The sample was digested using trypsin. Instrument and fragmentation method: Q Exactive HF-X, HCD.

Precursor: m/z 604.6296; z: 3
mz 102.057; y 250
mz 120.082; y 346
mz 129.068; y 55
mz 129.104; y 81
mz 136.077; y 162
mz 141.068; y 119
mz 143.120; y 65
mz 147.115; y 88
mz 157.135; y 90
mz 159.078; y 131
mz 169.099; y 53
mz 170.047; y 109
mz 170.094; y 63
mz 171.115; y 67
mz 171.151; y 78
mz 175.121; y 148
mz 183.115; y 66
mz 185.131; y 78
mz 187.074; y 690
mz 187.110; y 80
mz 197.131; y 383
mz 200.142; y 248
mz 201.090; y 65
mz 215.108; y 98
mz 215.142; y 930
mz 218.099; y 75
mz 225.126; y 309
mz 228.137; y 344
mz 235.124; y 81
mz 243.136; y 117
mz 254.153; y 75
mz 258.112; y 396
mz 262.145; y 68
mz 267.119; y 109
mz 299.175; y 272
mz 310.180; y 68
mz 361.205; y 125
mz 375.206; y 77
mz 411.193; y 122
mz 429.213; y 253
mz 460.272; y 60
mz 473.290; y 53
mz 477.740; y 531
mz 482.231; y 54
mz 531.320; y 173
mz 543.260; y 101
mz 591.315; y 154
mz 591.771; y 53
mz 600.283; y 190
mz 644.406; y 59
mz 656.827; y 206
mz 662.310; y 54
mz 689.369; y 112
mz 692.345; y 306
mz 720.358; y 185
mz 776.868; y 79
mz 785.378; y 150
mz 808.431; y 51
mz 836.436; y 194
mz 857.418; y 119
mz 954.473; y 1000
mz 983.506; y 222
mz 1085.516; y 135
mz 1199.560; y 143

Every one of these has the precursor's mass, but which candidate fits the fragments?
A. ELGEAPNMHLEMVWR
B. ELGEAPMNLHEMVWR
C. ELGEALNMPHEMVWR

C fits best. Number of matched b and y ions: 9 for A, 11 for B and 17 for C.

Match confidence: 99%
Fragment matches: 175.121 is y1 +R, 361.205 is y2 +W, 460.272 is y3 +V, 591.315 is y4 +M, 720.358 is y5 +E, 857.418 is y6 +H, 429.213 is y6^2, 954.473 is y7 +P, 477.740 is y7^2, 1085.516 is y8 +M, 543.260 is y8^2, 1199.560 is y9 +N, 600.283 is y9^2, 656.827 is y10^2 +L, 692.345 is y11^2 +A, 785.378 is y13^2 +GE, 243.136 is b2 +EL, 591.771 is y9-NH3^2, 776.868 is y13-NH3^2, 225.126 is b2-H2O, 411.193 is b4-H2O, 482.231 is b5-H2O, 102.057 is a1, 215.142 is a2, 143.120 is int(LG-CO), 157.135 is int(AL-CO), 159.078 is int(GE-CO), 171.115 is int(LG), 185.131 is int(AL), 187.074 is int(GE), 200.142 is int(LN-CO), 201.090 is int(EA), 228.137 is int(LN), 235.124 is int(PH), 258.112 is int(GEA), 299.175 is int(ALN)